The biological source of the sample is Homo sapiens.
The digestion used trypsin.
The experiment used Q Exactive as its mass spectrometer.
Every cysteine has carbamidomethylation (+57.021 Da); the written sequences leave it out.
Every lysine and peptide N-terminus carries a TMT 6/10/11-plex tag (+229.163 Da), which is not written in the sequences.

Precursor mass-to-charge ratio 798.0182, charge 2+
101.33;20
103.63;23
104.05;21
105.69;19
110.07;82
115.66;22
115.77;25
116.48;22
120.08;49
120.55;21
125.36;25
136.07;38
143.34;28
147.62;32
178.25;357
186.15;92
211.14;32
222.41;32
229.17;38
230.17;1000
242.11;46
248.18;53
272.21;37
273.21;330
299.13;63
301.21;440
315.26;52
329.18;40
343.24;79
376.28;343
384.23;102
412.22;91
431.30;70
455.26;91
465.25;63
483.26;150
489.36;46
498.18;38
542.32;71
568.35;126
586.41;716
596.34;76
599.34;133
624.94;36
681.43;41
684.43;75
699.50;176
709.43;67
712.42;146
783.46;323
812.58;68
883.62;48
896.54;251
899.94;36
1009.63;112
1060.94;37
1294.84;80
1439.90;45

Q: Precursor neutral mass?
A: It comes to 1594.022 Da, via (m/z − 1.00728) × 2.

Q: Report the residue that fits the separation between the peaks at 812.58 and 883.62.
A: A gap of 71.04 fits alanine (A), residue mass 71.04.

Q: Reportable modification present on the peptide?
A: The answer is no.

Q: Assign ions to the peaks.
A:
376.28 y1
489.36 y2
586.41 y3
699.50 y4
812.58 y5
883.62 y6
1294.84 y11
301.21 b1
542.32 b4
599.34 b5
712.42 b6
783.46 b7
896.54 b8
1009.63 b9
273.21 a1
684.43 a6
211.14 int LP
242.11 int PGS
299.13 int PGSG
412.22 int PGSGL
483.26 int PGSGLA
230.17 cleaved tag

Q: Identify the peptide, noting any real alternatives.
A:
* APGSGLALLPLK - 99%